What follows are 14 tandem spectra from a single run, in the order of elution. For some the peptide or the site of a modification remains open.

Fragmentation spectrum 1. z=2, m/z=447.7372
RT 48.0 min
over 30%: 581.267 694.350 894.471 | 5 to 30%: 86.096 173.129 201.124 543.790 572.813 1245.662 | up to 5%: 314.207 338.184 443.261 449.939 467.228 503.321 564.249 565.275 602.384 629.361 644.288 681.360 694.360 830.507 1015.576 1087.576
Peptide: SLINEYR, 98%
Calculated monoisotopic mass: 893.4607 Da
Explained intensity: 82%
Backbone bonds with an ion: 4 of 6
Peak labels: 894.47 [precursor+]; 694.35 [y5+]; 581.27 [y4+]; 173.13 [a2+]; 201.12 [b2+]; 86.10 [L/I immonium]; 338.18 [y2+]; 314.21 [b3+]; 467.23 [y3+]; 564.25 [y4-NH3+]

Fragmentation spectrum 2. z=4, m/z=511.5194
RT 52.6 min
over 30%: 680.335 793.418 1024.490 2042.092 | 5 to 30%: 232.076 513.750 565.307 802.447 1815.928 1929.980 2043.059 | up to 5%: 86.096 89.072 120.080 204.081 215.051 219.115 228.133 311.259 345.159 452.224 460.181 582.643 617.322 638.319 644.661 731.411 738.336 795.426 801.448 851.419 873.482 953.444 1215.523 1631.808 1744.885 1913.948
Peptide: LNALNERTDGEDVATLRR, 60%; or another sequence or form, 40%
Peak labels: 793.42 [b7-H2O+]; 2043.06 [precursor+]; 1815.93 [y16+]; 1929.98 [y17+]; 86.10 [L/I immonium]; 1631.81 [y14+]; 638.32 [b6-NH3+]; 1744.89 [y15+]; 228.13 [b2+]

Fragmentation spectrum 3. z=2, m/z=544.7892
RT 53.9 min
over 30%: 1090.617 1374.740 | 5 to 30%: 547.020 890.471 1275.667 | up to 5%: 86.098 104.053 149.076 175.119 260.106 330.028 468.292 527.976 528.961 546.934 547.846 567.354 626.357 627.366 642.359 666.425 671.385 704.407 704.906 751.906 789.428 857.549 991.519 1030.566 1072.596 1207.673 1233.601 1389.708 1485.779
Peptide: PTTFQEIPR, 90%
Calculated monoisotopic mass: 1087.5662 Da
Explained intensity: 8%
Backbone bonds with an ion: 5 of 8
Peak labels: 890.47 [y7+]; 991.52 [y8+]; 789.43 [y6+]; 642.36 [y5+]; 175.12 [y1+]; 86.10 [L/I immonium]

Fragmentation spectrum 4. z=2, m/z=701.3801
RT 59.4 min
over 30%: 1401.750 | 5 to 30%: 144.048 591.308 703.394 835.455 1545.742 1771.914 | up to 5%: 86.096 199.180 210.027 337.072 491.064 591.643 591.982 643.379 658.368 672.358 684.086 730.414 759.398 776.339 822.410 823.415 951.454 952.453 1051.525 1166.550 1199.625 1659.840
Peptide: GGKTSIVSPAETALA, 60%; or another sequence or form, 40%
Peak labels: 591.31 [b13-H2O++]; 1199.63 [b13+]; 643.38 [b7+]; 86.10 [L/I immonium]; 672.36 [y7+]; 730.41 [b8+]; 759.40 [y8+]

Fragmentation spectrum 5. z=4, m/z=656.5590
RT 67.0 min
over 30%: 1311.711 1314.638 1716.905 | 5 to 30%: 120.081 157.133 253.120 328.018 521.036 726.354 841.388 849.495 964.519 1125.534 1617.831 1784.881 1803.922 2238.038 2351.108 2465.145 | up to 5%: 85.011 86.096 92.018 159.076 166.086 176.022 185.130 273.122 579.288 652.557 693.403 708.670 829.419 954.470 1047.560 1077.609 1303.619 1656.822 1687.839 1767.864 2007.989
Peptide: GTNIDDGTNRGDGTEREIWNQFK, 60%; or another sequence or form, 40%
Peak labels: 2465.15 [y21+]; 2238.04 [y19+]; 2351.11 [y20+]; 120.08 [F immonium]; 86.10 [L/I immonium]; 579.29 [y14+++]; 159.08 [b2+]; 273.12 [b3+]; 2007.99 [y17+]

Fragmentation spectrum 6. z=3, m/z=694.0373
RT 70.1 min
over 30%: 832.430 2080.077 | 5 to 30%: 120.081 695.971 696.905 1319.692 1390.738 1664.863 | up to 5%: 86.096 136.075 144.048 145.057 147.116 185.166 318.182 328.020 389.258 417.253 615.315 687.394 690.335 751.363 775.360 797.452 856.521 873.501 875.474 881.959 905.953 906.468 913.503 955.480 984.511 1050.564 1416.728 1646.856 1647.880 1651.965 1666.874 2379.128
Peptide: IGFVPTMGNLHSGHATLVTK, 90%
Calculated monoisotopic mass: 2079.0935 Da
Explained intensity: 27%
Backbone bonds with an ion: 5 of 19
Peak labels: 832.43 [y16++]; 120.08 [F immonium]; 318.18 [b3+]; 417.25 [b4+]; 86.10 [L/I immonium]; 881.96 [y17++]; 913.50 [y9+]; 1050.56 [y10+]; 147.12 [y1+]; 1646.86 [y16-NH3+]; 751.36 [b15-H2O++]

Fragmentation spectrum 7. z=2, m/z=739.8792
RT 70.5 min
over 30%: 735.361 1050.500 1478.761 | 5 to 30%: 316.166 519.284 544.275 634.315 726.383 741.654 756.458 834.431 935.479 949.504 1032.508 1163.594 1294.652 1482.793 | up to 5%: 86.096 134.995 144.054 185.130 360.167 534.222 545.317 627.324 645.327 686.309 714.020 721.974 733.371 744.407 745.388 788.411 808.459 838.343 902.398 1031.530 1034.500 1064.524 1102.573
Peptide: LAMLDTVTDASVSR, 99%
Calculated monoisotopic mass: 1477.7446 Da
Explained intensity: 54%
Backbone bonds with an ion: 8 of 13
Peak labels: 1050.50 [y10+]; 735.36 [y7+]; 1163.59 [y11+]; 834.43 [y8+]; 1294.65 [y12+]; 935.48 [y9+]; 519.28 [y5+]; 544.28 [b5+]; 726.38 [b7-H2O+]; 634.32 [y6+]; 316.17 [b3+]; 1032.51 [y10-H2O+]; 86.10 [L/I immonium]; 185.13 [b2+]; 744.41 [b7+]; 645.33 [b6+]; 627.32 [b6-H2O+]

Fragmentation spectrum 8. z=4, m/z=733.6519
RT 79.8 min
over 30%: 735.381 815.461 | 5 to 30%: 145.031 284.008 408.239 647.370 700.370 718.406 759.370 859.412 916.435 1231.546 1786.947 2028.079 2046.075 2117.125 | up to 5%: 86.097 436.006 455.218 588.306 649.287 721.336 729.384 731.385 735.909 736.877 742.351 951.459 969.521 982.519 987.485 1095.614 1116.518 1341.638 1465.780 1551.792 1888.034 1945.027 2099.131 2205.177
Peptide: AVEADPKTAVLVLGHVDATGTAPASQALTK, 90%
Calculated monoisotopic mass: 2930.5713 Da
Explained intensity: 57%
Backbone bonds with an ion: 9 of 29
Peak labels: 815.46 [y8+]; 2117.13 [b22+]; 2028.08 [b21-H2O+]; 408.24 [y8++]; 718.41 [y7+]; 1786.95 [b18+]; 647.37 [y6+]; 2046.08 [b21+]; 729.38 [precursor-NH3++++]; 86.10 [L/I immonium]; 2099.13 [b22-H2O+]; 1945.03 [b20+]; 982.52 [b10+]; 969.52 [y10-H2O+]; 1888.03 [b19+]; 1095.61 [b11+]

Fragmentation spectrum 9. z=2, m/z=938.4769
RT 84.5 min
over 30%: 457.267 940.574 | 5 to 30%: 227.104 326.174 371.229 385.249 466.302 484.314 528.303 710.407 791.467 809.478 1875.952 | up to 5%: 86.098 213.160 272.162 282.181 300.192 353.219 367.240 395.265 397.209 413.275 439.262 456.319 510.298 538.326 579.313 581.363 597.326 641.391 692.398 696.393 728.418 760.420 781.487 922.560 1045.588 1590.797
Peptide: WVSGSDAQTAIGGLLSEGK, 60%; or another sequence or form, 40%
Peak labels: 1875.95 [precursor+]; 760.42 [y8+]; 1590.80 [y17+]; 1045.59 [y11+]; 86.10 [L/I immonium]

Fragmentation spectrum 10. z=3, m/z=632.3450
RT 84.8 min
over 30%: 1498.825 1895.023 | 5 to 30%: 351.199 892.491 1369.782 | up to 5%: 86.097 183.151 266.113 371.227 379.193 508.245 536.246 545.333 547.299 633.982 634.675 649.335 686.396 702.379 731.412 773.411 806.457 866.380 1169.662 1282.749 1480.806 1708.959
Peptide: EGPIESLDETILRPVAR, 90%
Calculated monoisotopic mass: 1894.0160 Da
Explained intensity: 79%
Backbone bonds with an ion: 6 of 16
Peak labels: 1895.02 [precursor+]; 1498.83 [y13+]; 1369.78 [y12+]; 1480.81 [y13-H2O+]; 1708.96 [y15+]; 508.25 [b5-H2O+]; 86.10 [L/I immonium]; 806.46 [y14++]; 1169.66 [y10+]; 1282.75 [y11+]; 266.11 [b3-H2O+]

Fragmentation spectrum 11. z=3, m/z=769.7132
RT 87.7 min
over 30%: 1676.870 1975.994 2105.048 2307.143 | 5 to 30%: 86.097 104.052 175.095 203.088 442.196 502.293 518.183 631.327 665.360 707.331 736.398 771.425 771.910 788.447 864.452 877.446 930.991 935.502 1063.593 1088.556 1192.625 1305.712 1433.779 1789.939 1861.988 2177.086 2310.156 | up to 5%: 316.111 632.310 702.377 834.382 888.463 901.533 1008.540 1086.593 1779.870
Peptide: MAEDALNEQLEKAQAYIVDR, 99%
Calculated monoisotopic mass: 2306.1213 Da
Explained intensity: 63%
Backbone bonds with an ion: 15 of 19
Peak labels: 2105.05 [y18+]; 1975.99 [y17+]; 1676.87 [y14+]; 935.50 [y8+]; 736.40 [y6+]; 1789.94 [y15+]; 1088.56 [y19++]; 864.45 [y7+]; 203.09 [b2+]; 1192.63 [y10+]; 665.36 [y5+]; 1305.71 [y11+]; 1063.59 [y9+]; 930.99 [y16++]; 86.10 [L/I immonium]; 1433.78 [y12+]; 104.05 [M immonium]; 518.18 [b5+]; 502.29 [y4+]; 316.11 [int AED]

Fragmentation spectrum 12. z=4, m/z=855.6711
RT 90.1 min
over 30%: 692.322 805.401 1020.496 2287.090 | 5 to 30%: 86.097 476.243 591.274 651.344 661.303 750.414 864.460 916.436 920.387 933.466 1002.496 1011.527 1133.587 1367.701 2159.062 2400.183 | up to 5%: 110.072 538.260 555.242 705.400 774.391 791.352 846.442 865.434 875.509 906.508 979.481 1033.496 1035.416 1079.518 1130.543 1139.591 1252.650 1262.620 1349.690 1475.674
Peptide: ELHSAIVNFQIDPHMPQAEEISQITDATER, 99%
Calculated monoisotopic mass: 3418.6463 Da
Explained intensity: 89%
Backbone bonds with an ion: 17 of 29
Peak labels: 692.32 [y6+]; 1020.50 [y9+]; 805.40 [y7+]; 2287.09 [b20+]; 933.47 [y8+]; 591.27 [y5+]; 1367.70 [b12+]; 86.10 [L/I immonium]; 651.34 [b6+]; 864.46 [b8+]; 750.41 [b7+]; 1133.59 [y10+]; 2400.18 [b21+]; 1011.53 [b9+]; 1002.50 [y9-H2O+]; 476.24 [y4+]; 916.44 [y8-NH3+]; 1139.59 [b10+]; 1079.52 [b19++]; 555.24 [int PQAEE]; 979.48 [b17++]; 1252.65 [b11+]; 1262.62 [y11+]; 1349.69 [b12-H2O+]; 538.26 [b5+]; 110.07 [H immonium]; 846.44 [b8-H2O+]

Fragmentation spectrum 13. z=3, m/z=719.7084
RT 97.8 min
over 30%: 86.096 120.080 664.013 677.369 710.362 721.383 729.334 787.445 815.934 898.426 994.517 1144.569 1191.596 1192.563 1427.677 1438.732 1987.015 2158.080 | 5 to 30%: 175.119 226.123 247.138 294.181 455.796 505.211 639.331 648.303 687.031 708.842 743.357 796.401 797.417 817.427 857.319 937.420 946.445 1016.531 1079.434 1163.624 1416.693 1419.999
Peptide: VAPQMPLYIEENFTHVLR, 60%; or another sequence or form, 40%
Peak labels: 1987.02 [y16+]; 1144.57 [y9+]; 120.08 [F immonium]; 815.93 [y13++]; 86.10 [L/I immonium]; 175.12 [y1+]

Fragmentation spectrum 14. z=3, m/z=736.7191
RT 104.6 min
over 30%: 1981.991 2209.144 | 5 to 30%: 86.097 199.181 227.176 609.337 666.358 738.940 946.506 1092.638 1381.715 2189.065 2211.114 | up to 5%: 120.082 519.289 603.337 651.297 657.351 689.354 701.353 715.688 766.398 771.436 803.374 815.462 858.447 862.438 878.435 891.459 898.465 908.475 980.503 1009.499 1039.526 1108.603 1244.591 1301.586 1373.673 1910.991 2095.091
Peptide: LLGETAEISWKELEPFFAK, 90%
Calculated monoisotopic mass: 2207.1514 Da
Explained intensity: 44%
Backbone bonds with an ion: 7 of 18
Peak labels: 1981.99 [y17+]; 86.10 [L/I immonium]; 199.18 [a2+]; 609.34 [y5+]; 227.18 [b2+]; 1381.72 [y11+]; 1108.60 [y9+]; 120.08 [F immonium]; 2095.09 [y18+]; 898.47 [y15++]; 980.50 [y8+]; 1039.53 [y18-NH3++]

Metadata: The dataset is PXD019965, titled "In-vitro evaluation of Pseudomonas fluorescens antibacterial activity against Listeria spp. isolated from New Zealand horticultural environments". In terms of species, the sample is from Pseudomonas fluorescens. Sample details: material: cells; medium: BHI broth; time: 24 h growth; extract: whole-cell lysate, tryptic digest. Digestion: trypsin. Acquisition was done on TripleTOF 6600.